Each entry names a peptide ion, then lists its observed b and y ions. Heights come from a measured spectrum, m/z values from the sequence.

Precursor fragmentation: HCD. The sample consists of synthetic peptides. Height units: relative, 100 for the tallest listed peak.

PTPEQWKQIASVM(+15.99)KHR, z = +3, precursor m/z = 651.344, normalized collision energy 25
175.119 6.35 (y1)
199.108 23.81 (b2)
312.178 4.76 (y2)
440.273 1.59 (y3)
498.251 3.18 (b8++)
543.298 3.18 (y9++)
554.793 1.59 (b9++)
587.308 1.59 (y4)
607.345 1.59 (y10++)
700.385 4.76 (y11++)
764.414 6.35 (y12++)
773.409 6.35 (y6)
820.927 3.18 (b14++)
828.936 1.59 (y13++)
844.446 6.35 (y7)
867.436 3.18 (b7)
877.462 100.00 (y14++)
927.986 7.93 (y15++)
957.530 3.18 (y8)

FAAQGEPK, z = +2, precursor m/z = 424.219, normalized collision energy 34
147.113 9.00 (y1)
219.113 38.99 (b2)
244.166 100.00 (y2)
279.648 1.00 (y5++)
290.150 4.00 (b3)
315.166 1.00 (y6++)
373.208 2.00 (y3)
430.230 16.00 (y4)
558.288 6.00 (y5)
629.325 33.01 (y6)
700.362 18.99 (y7)

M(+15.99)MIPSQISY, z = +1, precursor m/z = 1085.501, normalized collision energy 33
182.081 2.41 (y1)
269.113 8.44 (y2)
279.083 100.00 (b2)
392.167 65.04 (b3)
489.220 4.82 (b4)
510.256 4.82 (y4)
576.252 3.61 (b5)
597.288 1.20 (y5)
694.341 100.00 (y6)
704.311 43.38 (b6)
807.425 22.89 (y7)
817.395 19.27 (b7)
904.427 2.41 (b8)

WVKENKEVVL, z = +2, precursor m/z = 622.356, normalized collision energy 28
132.102 11.00 (y1)
231.170 54.00 (y2)
286.155 47.00 (b2)
330.239 2.00 (y3)
393.219 3.00 (b6++)
457.740 18.99 (b7++)
459.281 1.00 (y4)
479.782 54.98 (y8++)
507.274 71.00 (b8++)
529.316 11.00 (y9++)
556.809 100.00 (b9++)
587.376 3.00 (y5)
657.336 6.00 (b5)
701.419 7.00 (y6)
785.430 6.00 (b6)
830.462 13.00 (y7)
914.473 9.00 (b7)
958.557 50.00 (y8)
1013.541 31.01 (b8)
1057.625 6.00 (y9)
1112.610 4.00 (b9)

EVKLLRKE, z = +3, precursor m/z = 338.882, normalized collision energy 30
148.060 36.01 (y1)
273.174 14.00 (y4++)
276.155 18.01 (y2)
329.716 56.98 (y5++)
370.245 15.00 (b6++)
393.763 52.98 (y6++)
432.257 37.01 (y3)
434.292 100.00 (b7++)
443.298 9.00 (y7++)
545.341 83.98 (y4)
658.425 71.00 (y5)
786.520 7.00 (y6)

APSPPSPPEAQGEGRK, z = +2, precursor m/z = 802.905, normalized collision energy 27
169.097 4.44 (b2)
256.129 2.22 (b3)
353.182 4.44 (b4)
360.235 2.22 (y3)
534.775 8.89 (y10++)
537.267 8.89 (b6)
626.818 2.22 (y12++)
675.344 100.00 (y13++)
718.860 13.33 (y14++)
767.386 6.67 (y15++)
971.490 2.22 (y9)
1068.543 20.00 (y10)
1155.575 4.44 (y11)
1252.628 13.33 (y12)
1349.681 4.44 (y13)
1436.713 6.67 (y14)

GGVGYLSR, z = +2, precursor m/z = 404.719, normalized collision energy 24
115.050 1.00 (b2)
136.074 1.00 (imm Y)
175.119 2.00 (y1)
214.119 6.00 (b3)
262.151 6.00 (y2)
269.653 1.00 (y4++)
271.140 4.00 (b4)
347.698 5.00 (y6++)
375.235 15.00 (y3)
538.298 18.99 (y4)
595.320 100.00 (y5)
694.388 3.00 (y6)

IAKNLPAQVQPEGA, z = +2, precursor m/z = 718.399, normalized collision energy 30
147.076 1.00 (y2)
185.128 3.00 (b2)
276.119 5.00 (y3)
313.223 3.00 (b3)
373.172 100.00 (y4)
418.753 3.00 (b8++)
427.266 8.00 (b4)
468.287 3.00 (b9++)
501.230 11.00 (y5)
532.317 2.00 (b10++)
540.350 26.00 (b5)
637.403 2.00 (b6)
708.440 6.00 (b7)
836.499 9.00 (b8)
896.447 21.00 (y9)
935.567 14.00 (b9)
1063.626 38.99 (b10)

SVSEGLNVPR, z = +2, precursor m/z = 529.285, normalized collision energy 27
175.119 2.00 (y1)
187.108 52.00 (b2)
272.172 30.00 (y2)
274.140 10.00 (b3)
371.240 8.00 (y3)
392.719 1.00 (y7++)
403.182 2.00 (b4)
436.235 17.00 (y8++)
460.204 1.00 (b5)
485.283 23.00 (y4)
485.769 2.00 (y9++)
598.367 9.00 (y5)
655.389 54.00 (y6)
784.431 16.00 (y7)
786.399 2.00 (b8)
871.463 100.00 (y8)

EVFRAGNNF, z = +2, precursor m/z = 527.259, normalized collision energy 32
166.086 37.99 (y1)
229.118 15.00 (b2)
280.129 10.00 (y2)
532.288 11.00 (b4)
603.325 5.00 (b5)
678.332 26.00 (y6)
774.389 36.01 (b7)
825.400 100.00 (y7)
888.432 32.01 (b8)
924.469 5.00 (y8)